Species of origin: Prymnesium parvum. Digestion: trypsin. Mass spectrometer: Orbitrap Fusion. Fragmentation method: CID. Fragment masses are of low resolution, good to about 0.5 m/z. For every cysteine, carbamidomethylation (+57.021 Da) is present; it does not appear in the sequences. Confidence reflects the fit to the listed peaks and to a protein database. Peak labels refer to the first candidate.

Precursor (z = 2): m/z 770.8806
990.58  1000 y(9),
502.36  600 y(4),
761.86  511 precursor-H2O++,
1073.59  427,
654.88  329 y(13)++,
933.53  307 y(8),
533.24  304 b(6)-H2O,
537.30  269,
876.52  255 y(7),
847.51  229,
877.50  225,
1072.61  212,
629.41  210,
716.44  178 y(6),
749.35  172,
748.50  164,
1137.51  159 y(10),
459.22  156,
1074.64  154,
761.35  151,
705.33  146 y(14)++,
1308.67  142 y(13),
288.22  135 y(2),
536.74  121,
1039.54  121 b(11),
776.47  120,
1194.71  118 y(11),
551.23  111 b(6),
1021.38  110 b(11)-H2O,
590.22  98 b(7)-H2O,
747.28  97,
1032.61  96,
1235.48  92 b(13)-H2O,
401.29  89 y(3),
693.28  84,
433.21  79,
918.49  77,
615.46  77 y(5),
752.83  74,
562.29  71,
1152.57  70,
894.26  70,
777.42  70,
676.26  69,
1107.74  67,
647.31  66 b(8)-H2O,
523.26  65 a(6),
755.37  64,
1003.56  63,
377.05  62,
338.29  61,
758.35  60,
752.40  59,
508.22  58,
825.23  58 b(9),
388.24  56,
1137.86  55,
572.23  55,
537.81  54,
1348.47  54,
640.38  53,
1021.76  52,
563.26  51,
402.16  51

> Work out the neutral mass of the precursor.
1539.747 Da, calculated as (m/z − 1.00728) × 2.

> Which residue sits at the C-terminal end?
It is arginine (R).

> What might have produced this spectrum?
MTGGGFGGCTITLLR - near certain, 99%

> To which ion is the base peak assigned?
The signal at m/z 990.58 corresponds to y(9), namely the last 9 residues (GGCTITLLR), charge 1+.

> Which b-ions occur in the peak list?
b6, b9 and b11.

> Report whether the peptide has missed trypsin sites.
No site was missed.